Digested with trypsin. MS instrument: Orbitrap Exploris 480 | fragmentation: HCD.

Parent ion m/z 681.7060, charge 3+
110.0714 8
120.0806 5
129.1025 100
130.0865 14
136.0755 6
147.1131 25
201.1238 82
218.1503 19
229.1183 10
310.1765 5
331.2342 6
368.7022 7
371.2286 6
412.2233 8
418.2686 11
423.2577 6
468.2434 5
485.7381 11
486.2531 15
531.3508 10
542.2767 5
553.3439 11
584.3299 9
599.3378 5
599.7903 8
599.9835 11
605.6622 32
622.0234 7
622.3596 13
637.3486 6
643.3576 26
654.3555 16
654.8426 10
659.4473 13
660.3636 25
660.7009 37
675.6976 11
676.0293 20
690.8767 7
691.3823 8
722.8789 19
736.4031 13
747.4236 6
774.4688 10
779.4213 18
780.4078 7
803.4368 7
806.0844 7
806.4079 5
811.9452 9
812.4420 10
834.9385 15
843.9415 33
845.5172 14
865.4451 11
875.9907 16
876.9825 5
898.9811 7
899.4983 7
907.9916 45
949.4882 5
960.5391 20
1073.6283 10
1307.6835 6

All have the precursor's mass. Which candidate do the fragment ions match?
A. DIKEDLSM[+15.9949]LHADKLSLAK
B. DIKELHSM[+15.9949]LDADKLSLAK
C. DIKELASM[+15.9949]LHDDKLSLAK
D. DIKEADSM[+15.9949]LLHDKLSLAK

Selected: B, DIKELHSM[+15.9949]LDADKLSLAK. Matched b and y ions per candidate: 15 for A, 26 for B, 14 for C and 12 for D.

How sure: 0.90
Identified fragments:
mz,ion
110.0714,Imm-H
129.1025,y1-H2O
130.0865,y1-NH3
147.1131,y1
201.1238,a2
218.1503,y2
229.1183,b2
331.2342,y3
368.7022,b6(2+)
371.2286,int IKE
412.2233,b7(2+)
418.2686,y4
423.2577,y8(2+)
468.2434,b4-H2O
485.7381,b8(2+)
486.2531,b4
531.3508,y5
542.2767,b9(2+)
599.3378,b5
599.7903,b10(2+)
605.6622,y16(3+)
643.3576,y17(3+)
654.3555,y12(2+)
659.4473,y6
660.3636,p-CH4SO(3+)
660.7009,p-CH4SO(3+) isotope
675.6976,p-H2O(3+)
676.0293,p-NH3(3+)
690.8767,y13-CH4SO(2+)
691.3823,y13-CH4SO(2+) isotope
722.8789,y13(2+)
736.4031,b6
747.4236,y14-CH4SO(2+)
774.4688,y7
779.4213,y14(2+)
806.4079,b7-NH3
811.9452,y15-CH4SO(2+)
812.4420,y15-CH4SO(2+) isotope
834.9385,y15-H2O(2+)
843.9415,y15(2+)
845.5172,y8
875.9907,y16-CH4SO(2+)
898.9811,y16-H2O(2+)
907.9916,y16(2+)
960.5391,y9
1073.6283,y10
1307.6835,y12